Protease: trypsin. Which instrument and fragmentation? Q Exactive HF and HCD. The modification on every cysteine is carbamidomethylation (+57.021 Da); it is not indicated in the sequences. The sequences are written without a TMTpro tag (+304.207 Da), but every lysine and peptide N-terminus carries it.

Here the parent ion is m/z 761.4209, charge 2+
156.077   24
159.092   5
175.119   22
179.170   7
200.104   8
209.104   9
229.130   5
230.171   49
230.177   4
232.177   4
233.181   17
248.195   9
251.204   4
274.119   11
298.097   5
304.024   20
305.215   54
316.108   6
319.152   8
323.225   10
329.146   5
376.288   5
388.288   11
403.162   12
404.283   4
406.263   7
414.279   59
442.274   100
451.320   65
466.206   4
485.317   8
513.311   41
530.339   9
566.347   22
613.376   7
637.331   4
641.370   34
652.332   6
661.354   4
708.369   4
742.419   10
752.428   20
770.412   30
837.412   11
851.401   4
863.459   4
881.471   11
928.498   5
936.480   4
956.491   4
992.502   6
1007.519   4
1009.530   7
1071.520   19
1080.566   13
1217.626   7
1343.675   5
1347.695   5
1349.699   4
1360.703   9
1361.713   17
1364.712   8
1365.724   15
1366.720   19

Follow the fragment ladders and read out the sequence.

The precursor appears at m/z 761.4209 with charge 2+; its neutral mass is 1520.827 Da.

y series, read from the C-terminus, starting from water plus a proton (19.018):
y1 451.320: +432.302 = K(+304.21)
y2 566.347: +115.027 = D
y3 752.428: +186.081 = W
y4 881.471: +129.043 = E
y5 1009.530: +128.059 = Q
y6 1080.566: +71.036 = A
MH+ - last y ion: 441.27 = H with the terminal +304.21

From a start of one proton (1.007), the b ions read from the N-terminal end:
b1 442.274: +441.267 = H with the terminal +304.21
b2 513.311: +71.037 = A
b3 641.370: +128.059 = Q
b4 770.412: +129.042 = E
b5 956.491: +186.079 = W
b6 1071.520: +115.029 = D
Interval from the last b ion to the full peptide (MH+ less H2O): 432.30 = K(+304.21)

The spectrum is assigned to HAQEWDK, calculated mass 1520.823 Da.

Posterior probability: 99%
Marked peaks:
451.320: y1
566.347: y2
752.428: y3
881.471: y4
1009.530: y5
1080.566: y6
442.274: b1
513.311: b2
641.370: b3
770.412: b4
956.491: b5
1071.520: b6
863.459: y4-H2O
992.502: y5-NH3
414.279: a1
485.317: a2
613.376: a3
742.419: a4
928.498: a5
200.104: internal-AQ
329.146: internal-AQE
159.092: immonium W
305.215: whole tag